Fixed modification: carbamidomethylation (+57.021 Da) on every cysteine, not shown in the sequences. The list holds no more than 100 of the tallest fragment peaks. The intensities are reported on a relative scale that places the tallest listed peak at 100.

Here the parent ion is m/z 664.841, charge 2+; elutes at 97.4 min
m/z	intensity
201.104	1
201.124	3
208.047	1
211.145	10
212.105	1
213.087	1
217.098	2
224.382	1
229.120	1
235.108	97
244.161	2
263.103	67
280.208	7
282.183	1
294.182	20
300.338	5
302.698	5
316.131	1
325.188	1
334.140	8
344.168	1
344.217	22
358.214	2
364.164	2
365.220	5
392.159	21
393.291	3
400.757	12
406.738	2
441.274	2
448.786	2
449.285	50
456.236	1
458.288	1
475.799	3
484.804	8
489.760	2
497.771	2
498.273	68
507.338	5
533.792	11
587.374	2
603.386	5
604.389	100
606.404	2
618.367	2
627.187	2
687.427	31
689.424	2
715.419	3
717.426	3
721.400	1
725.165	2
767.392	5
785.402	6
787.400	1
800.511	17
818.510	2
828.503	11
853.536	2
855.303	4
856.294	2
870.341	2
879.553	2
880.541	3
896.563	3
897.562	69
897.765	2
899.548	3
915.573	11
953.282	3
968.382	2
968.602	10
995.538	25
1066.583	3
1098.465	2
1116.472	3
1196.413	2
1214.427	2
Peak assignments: 280.208 -> y2 +VR[Label:13C(6)] | 393.291 -> y3 +I | 507.338 -> y4 +N | 604.389 -> y5 +P | 302.698 -> y5(2+) | 785.402 -> y6 +T[Phospho] | 995.538 -> y8 +PL | 498.273 -> y8(2+) | 1066.583 -> y9 +A | 533.792 -> y9(2+) | 263.103 -> b2 +DF | 334.140 -> b3 +A | 294.182 -> y5-NH3(2+) | 687.427 -> y6-H3PO4 | 767.392 -> y6-H2O | 344.217 -> y6-H3PO4(2+) | 800.511 -> y7-H3PO4 | 400.757 -> y7-H3PO4(2+) | 897.562 -> y8-H3PO4 | 449.285 -> y8-H3PO4(2+) | 489.760 -> y8-NH3(2+) | 968.602 -> y9-H3PO4 | 484.804 -> y9-H3PO4(2+) | 316.131 -> b3-H2O | 235.108 -> a2 | 211.145 -> int PL | 282.183 -> int APL | 325.188 -> int PNI | 392.159 -> int PLT[Phospho]
Candidate: DFAPLT[Phospho]PNIVR[Label:13C(6)] [confident, 99%]
Mods: phosphorylation on T6 and a heavy SILAC label on R11; Monoisotopic mass: 1327.6633 Da; Intensity explained: 84%; From protein: Protein VAC14 homolog (VAC14, Q08AM6); Position in protein: 6-16; Order not shown by the fragments: D1-F2, P4-L5, V10-R11

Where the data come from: The sample was sourced from Homo sapiens. Recorded for this sample: strain: Jurkat (CD22BBz CAR clone) co-incubated with NALM6; material: cells; time: 15 min co-incubation; extract: phosphopeptides (TiO2 and Fe-NTA enrichment); fraction: high pH fraction 11. The peptides result from digestion with trypsin. The spectra come from Q Exactive HF-X, and fragmentation was by HCD.